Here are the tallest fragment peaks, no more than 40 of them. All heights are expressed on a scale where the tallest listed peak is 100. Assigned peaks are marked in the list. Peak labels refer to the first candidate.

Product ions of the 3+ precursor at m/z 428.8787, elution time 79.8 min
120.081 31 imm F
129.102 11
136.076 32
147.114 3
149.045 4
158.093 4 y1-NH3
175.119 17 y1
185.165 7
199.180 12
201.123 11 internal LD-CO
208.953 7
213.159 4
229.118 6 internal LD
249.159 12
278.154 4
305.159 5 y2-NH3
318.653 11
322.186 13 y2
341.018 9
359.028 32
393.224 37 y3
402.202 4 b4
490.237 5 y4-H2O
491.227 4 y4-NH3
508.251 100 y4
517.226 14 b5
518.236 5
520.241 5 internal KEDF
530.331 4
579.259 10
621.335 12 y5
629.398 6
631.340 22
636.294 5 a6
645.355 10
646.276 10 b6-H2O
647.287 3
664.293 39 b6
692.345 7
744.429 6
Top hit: GSKEDFLDAFR
Confidence: firm, 99%
PTMs: none
Error: -0.3 ppm
Share of listed intensity explained: 59%
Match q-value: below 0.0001
Precursor neutral mass: 1283.614 Da

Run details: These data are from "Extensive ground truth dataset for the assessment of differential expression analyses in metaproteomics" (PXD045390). Protease for the digest: trypsin. MS/MS on Orbitrap Exploris 480, fragmentation by HCD.